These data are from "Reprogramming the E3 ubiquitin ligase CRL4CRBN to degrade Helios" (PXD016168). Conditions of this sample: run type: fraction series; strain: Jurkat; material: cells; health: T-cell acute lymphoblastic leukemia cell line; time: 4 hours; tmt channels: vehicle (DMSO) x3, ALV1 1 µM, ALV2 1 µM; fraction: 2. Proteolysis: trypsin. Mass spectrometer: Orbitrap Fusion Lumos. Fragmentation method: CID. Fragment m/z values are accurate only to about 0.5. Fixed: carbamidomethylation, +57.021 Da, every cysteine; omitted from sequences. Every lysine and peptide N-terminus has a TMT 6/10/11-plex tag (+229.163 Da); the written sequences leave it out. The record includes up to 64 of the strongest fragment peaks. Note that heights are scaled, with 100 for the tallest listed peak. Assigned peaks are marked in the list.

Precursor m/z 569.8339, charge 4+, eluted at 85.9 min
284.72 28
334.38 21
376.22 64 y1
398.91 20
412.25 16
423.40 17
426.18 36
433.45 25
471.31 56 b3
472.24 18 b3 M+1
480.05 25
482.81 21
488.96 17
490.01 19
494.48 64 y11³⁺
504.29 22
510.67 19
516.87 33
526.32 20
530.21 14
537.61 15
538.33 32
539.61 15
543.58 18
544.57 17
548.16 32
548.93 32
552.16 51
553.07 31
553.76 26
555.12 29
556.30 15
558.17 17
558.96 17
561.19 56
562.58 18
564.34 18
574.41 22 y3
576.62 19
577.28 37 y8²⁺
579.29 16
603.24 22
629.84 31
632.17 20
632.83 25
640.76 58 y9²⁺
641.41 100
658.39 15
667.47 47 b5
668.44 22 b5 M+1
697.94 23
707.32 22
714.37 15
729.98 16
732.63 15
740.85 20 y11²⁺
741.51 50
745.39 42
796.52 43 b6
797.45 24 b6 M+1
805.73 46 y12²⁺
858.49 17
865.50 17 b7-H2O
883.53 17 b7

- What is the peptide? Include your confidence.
  ALGPVESLQGHLRDPTK
Confidence: 99%

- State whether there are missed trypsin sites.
  Yes: after R13 (1 in all).

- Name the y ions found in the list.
  y1, y3, y8, y9, y11 and y12.